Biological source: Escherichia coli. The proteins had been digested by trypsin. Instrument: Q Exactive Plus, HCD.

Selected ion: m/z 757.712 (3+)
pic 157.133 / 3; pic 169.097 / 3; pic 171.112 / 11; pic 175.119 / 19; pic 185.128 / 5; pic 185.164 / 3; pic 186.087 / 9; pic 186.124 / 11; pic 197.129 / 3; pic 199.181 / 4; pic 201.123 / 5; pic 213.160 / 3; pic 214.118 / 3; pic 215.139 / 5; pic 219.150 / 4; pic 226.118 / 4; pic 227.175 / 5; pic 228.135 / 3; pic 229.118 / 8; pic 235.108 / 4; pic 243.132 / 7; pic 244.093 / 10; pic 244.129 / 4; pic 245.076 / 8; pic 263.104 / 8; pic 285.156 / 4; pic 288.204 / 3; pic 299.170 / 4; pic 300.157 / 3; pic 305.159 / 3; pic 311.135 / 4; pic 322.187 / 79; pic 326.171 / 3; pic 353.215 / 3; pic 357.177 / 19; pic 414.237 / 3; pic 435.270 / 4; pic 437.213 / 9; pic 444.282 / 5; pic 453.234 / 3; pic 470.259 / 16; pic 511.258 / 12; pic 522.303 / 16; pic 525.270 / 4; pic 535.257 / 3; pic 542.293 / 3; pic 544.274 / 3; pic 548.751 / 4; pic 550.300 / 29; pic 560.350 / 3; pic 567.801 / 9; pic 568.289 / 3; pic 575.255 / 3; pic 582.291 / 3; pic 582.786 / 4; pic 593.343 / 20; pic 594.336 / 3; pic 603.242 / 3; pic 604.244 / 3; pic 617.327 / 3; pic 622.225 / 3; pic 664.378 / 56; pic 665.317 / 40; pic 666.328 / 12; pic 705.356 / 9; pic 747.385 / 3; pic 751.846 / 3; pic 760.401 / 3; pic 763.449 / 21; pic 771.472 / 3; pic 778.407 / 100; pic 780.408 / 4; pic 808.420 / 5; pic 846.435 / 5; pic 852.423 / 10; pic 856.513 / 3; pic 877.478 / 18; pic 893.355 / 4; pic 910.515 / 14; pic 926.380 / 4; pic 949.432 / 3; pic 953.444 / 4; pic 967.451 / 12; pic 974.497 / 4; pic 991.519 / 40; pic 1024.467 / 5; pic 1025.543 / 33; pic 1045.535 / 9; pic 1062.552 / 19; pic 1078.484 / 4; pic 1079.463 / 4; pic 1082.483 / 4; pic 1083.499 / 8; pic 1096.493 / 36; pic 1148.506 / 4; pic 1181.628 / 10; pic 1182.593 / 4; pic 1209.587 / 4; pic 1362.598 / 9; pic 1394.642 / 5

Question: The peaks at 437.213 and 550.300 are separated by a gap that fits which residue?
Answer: A difference of 113.087 is observed; it matches leucine or isoleucine (L/I), residue mass 113.084.

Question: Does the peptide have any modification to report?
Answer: Nope.

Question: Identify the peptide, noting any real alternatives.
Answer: GIDKQYFDELANVLDIDFR, 0.99

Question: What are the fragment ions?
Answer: [(157.13, "internal LA-CO"), (171.11, "b2"), (175.12, "y1"), (185.13, "internal LA"), (185.16, "internal VL-CO"), (186.09, "internal AN"), (186.12, "internal NV-CO"), (201.12, "internal ID-CO"), (213.16, "internal VL"), (214.12, "internal NV"), (215.14, "internal EL-CO"), (229.12, "internal ID"), (235.11, "internal FD-CO"), (243.13, "internal EL"), (244.13, "internal DK"), (245.08, "internal DE"), (263.10, "internal FD"), (285.16, "internal ANV"), (299.17, "internal LAN"), (305.16, "y2-NH3"), (322.19, "y2"), (414.24, "b4"), (437.21, "y3"), (525.27, "b5-NH3"), (542.29, "b5"), (548.75, "b9^2"), (550.30, "y4"), (665.32, "y5"), (705.36, "b6"), (760.40, "y6-H2O"), (778.41, "y6"), (852.42, "b7"), (877.48, "y7"), (949.43, "b8-H2O"), (967.45, "b8"), (974.50, "y8-NH3"), (991.52, "y8"), (1045.54, "y9-NH3"), (1062.55, "y9"), (1078.48, "b9-H2O"), (1079.46, "b9-NH3"), (1096.49, "b9"), (1209.59, "b10"), (1394.64, "b12")]

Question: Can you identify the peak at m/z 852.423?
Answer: The ion b7 gives the peak at m/z 852.423; it corresponds to the first 7 residues (GIDKQYF), charge 1+.

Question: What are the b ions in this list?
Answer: b2, b4, b5, b6, b7, b8, b9, b10 and b12.

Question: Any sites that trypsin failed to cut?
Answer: The sequence shows 1: after K4.